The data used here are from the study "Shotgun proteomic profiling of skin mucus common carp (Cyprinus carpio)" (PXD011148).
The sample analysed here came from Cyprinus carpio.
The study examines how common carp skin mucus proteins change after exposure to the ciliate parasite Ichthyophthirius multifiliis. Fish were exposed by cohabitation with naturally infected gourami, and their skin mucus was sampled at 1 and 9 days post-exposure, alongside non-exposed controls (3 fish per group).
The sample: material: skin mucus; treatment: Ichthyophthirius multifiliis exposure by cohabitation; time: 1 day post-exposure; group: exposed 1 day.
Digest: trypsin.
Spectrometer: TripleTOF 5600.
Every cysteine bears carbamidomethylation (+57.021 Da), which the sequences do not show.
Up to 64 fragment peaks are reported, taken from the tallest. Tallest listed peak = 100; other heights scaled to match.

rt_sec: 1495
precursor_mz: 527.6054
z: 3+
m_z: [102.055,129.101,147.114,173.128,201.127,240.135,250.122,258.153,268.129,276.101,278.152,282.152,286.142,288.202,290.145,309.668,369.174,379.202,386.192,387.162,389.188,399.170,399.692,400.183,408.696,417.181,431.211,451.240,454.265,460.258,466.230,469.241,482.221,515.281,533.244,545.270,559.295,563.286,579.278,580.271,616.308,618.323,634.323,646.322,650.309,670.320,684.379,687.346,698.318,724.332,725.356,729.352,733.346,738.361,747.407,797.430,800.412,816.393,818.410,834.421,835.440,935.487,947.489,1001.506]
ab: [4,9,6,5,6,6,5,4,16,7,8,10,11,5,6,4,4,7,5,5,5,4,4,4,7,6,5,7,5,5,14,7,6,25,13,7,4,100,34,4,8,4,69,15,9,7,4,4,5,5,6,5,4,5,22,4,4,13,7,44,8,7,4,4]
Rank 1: M[+15.9949]QKEITSLAPSTMK [high, 99%]
PTMs: oxidation on M1
Chemical formula: C66H117N17O23S2
Calculated mass: 1579.7950 Da
Precursor mass error: -0.4 ppm
Bonds covered: 10 of 13
Measured neutral mass: 1579.794 Da
Ions assigned:
563.286 → y(5)
634.323 → y(6)
747.407 → y(7)
268.129 → internal PST-H2O
646.322 → b(5)
466.230 → y(4)
533.244 → b(4)
816.393 → b(7)-H2O
286.142 → internal PST
282.152 → y(5)++
129.101 → y(1)-H2O
278.152 → y(2)
616.308 → y(6)-H2O
935.487 → y(9)
469.241 → b(4)-CH4SO
276.101 → b(2)
545.270 → y(5)-H2O
379.202 → y(3)
408.696 → b(7)-H2O++
147.114 → y(1)
417.181 → internal PSTM
431.211 → internal EITS
729.352 → b(6)-H2O
386.192 → b(3)-H2O
1001.506 → b(9)-NH3
947.489 → b(8)
102.055 → immonium E